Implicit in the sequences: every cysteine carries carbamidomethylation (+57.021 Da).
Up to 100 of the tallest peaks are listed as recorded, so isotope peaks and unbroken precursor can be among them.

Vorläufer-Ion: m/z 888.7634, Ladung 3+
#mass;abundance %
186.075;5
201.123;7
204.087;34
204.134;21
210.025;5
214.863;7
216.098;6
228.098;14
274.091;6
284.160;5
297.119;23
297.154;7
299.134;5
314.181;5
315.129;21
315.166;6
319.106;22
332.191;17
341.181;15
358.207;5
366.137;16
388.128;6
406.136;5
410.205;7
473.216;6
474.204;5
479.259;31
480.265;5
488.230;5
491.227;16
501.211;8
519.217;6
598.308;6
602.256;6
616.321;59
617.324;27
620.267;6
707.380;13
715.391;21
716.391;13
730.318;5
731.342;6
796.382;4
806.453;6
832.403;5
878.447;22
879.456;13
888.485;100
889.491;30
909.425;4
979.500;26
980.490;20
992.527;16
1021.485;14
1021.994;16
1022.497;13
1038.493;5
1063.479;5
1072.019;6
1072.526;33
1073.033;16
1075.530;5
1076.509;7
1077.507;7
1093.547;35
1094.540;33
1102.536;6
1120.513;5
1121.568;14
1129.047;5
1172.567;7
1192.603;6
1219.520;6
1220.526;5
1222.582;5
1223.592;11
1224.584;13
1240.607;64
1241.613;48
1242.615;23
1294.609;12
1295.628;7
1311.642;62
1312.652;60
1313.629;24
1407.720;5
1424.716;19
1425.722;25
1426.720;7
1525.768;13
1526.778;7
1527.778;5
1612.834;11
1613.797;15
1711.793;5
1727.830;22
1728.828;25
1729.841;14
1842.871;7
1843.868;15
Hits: no confident match

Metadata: Sample source (organism): Homo sapiens. The digestion used trypsin. The data come from Q Exactive HF.